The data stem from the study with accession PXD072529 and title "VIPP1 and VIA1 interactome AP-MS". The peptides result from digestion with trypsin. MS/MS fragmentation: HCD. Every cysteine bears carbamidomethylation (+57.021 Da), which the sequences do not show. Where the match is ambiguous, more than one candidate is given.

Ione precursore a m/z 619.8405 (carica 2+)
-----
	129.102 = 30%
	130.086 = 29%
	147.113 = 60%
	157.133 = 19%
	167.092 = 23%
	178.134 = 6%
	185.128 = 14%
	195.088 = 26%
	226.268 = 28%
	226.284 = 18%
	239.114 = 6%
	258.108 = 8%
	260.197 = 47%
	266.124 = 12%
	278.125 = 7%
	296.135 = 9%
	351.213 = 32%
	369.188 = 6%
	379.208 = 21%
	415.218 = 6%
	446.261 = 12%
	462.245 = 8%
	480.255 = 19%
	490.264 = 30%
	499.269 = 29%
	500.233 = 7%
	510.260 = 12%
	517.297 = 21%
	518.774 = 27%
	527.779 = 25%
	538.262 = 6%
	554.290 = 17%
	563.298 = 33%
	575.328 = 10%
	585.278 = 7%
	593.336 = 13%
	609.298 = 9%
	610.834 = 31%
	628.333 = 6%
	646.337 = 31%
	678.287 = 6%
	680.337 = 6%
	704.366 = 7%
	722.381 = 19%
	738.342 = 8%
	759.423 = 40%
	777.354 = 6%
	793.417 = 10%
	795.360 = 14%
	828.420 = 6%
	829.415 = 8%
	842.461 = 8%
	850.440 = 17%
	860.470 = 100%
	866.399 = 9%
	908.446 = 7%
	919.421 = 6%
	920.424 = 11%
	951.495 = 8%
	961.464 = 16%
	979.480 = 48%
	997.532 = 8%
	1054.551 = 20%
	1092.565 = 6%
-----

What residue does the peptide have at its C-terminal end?
K, lysine.

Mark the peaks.
147.113 → y1 +K
260.197 → y2 +I
446.261 → y4 +GE
517.297 → y5 +A
646.337 → y6 +E
759.423 → y7 +I
860.470 → y8 +T
997.532 → y9 +H
499.269 → y9²⁺
1054.551 → y10 +G
527.779 → y10²⁺
563.298 → y11²⁺ +A
185.128 → b2 +LA
379.208 → b4 +GH
480.255 → b5 +T
593.336 → b6 +I
722.381 → b7 +E
793.417 → b8 +A
850.440 → b9 +G
979.480 → b10 +E
1092.565 → b11 +I
129.102 → y1-H2O
130.086 → y1-NH3
628.333 → y6-H2O
842.461 → y8-H2O
490.264 → y9-H2O²⁺
518.774 → y10-H2O²⁺
554.290 → y11-H2O²⁺
462.245 → b5-H2O
575.328 → b6-H2O
704.366 → b7-H2O
961.464 → b10-H2O
157.133 → a2
351.213 → a4
610.834 → p-H2O²⁺
167.092 → internal GH-CO
195.088 → internal GH
239.114 → internal HT
258.108 → internal EAG
266.124 → internal AGH
278.125 → internal GHT-H2O
296.135 → internal GHT
415.218 → internal TIEA

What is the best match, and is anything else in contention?
LAGHTIEAGEIK, 0.99

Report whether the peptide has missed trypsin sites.
Missed sites: 0.

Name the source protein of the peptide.
isoleucine--tRNA ligase (CHLRE_16g651750v5, A8J9F3, Chlamydomonas reinhardtii), residues 955 to 966.

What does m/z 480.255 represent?
m/z 480.255 is assigned as b5, that is, the first 5 residues (LAGHT), charge 1+.